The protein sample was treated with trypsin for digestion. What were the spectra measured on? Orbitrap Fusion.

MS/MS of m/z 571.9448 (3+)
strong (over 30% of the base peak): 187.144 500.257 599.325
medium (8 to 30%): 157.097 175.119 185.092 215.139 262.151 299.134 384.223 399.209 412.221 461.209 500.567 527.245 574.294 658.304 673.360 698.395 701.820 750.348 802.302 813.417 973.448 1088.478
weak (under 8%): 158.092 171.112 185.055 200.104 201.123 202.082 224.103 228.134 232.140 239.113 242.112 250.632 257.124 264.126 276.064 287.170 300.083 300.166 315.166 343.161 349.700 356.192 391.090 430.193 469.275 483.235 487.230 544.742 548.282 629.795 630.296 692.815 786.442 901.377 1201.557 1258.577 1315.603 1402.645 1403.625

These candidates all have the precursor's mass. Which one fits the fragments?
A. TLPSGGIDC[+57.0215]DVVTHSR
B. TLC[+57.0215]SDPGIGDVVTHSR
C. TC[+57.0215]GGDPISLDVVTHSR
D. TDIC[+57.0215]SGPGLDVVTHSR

Candidate A, TLPSGGIDC[+57.0215]DVVTHSR.

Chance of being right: 99%
Marked peaks:
- y1-NH3, 158.092
- int GI, 171.112
- y1, 175.119
- int PS, 185.092
- a2, 187.144
- int VT, 201.123
- int SGG, 202.082
- b2, 215.139
- int PSG-H2O, 224.103
- int TH, 239.113
- int PSG, 242.112
- y4++, 250.632
- y2, 262.151
- int DC[+57.0215], 276.064
- int PSGG, 299.134
- y5++, 300.166
- int SGGI, 315.166
- int GGID, 343.161
- y6++, 349.700
- int DC[+57.0215]D, 391.090
- y3, 399.209
- int PSGGI, 412.221
- y4-NH3, 483.235
- y8++, 487.230
- y4, 500.257
- y14+++, 500.567
- int PSGGID, 527.245
- y9++, 544.742
- y5, 599.325
- y11++, 629.795
- y11++ iso1, 630.296
- y12++, 658.304
- y13-H2O++, 692.815
- y6, 698.395
- y13++, 701.820
- y14++, 750.348
- y7, 813.417
- y8, 973.448
- y9, 1088.478
- y10, 1201.557
- y11, 1258.577
- y13, 1402.645
Likely co-fragmented peptide: VGAQLVIGGDGR, charge 2, m/z 571.32; its peaks: b2 157.097, b3 228.134, y2 232.140, b4 356.192, y5 461.209, b5 469.275, y6 574.294, y7 673.360, y8 786.442